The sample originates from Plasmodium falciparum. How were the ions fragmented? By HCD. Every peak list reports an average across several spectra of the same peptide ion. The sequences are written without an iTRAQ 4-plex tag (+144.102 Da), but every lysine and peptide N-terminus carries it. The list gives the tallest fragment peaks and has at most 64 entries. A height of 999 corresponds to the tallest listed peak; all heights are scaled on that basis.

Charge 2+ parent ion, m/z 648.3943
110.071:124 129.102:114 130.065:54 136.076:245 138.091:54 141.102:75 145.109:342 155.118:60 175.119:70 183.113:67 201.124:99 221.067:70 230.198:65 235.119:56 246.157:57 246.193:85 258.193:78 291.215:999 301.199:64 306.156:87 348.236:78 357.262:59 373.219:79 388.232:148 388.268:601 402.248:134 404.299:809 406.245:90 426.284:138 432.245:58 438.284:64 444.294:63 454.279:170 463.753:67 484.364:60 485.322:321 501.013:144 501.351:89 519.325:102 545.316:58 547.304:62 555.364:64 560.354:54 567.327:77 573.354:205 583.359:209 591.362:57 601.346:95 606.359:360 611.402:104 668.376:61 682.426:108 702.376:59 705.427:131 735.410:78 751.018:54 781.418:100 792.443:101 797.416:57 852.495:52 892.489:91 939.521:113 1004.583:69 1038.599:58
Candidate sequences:
1) LVSFVSDIK: very strong
Elemental formula: C55[13C]6H102N12[15N]2O16
Matched intensity: 43%
Cleavages seen: 8 of 8
Peak annotations: 145.109 intact tag, 230.198 a1, 258.193 b1, 291.215 y1, 357.262 b2, 404.299 y2, 426.284 b3-H2O, 444.294 b3, 519.325 y3, 573.354 b4-H2O, 591.362 b4, 606.359 y4, 705.427 y5, 852.495 y6, 892.489 b7, 939.521 y7, 1038.599 y8